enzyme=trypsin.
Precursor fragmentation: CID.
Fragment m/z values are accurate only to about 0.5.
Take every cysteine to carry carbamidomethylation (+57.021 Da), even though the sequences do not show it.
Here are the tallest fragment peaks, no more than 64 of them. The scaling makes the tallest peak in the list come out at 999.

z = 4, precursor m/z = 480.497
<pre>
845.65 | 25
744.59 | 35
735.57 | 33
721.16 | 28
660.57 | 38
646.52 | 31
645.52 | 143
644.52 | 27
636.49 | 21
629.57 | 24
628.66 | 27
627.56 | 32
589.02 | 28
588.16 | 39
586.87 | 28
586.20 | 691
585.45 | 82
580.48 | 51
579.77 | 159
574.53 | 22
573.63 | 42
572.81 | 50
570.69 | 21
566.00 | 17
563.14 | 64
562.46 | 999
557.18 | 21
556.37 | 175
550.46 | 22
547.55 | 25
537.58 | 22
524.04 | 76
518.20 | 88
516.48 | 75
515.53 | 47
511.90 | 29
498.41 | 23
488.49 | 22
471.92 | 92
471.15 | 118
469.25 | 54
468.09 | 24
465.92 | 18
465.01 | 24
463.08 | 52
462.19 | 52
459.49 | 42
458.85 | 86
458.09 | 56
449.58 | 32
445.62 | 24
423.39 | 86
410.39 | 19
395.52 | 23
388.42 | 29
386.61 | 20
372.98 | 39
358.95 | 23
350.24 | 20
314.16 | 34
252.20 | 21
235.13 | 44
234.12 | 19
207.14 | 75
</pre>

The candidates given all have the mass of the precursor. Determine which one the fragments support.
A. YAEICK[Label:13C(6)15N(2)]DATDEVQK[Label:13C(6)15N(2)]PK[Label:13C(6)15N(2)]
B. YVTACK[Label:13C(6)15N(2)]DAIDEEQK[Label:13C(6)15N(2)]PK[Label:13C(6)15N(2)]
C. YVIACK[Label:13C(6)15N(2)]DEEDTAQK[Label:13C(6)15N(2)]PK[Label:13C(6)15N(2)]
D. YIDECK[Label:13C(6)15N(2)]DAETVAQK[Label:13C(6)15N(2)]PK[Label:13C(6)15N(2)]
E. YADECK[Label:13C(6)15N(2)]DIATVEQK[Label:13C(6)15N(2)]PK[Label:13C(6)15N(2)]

E. Matched b and y ions by option: 12 for A, 14 for B, 7 for C, 7 for D and 22 for E.

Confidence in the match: 0.99
Peak labels:
y2: 252.20
b3: 350.24
y7^2: 423.39
y8^2: 458.85
y4: 516.48
y13-18^3: 518.20
y14^3: 562.46
y15^3: 586.20
y5: 645.52
y5+i: 646.52
y6: 744.59
y7: 845.65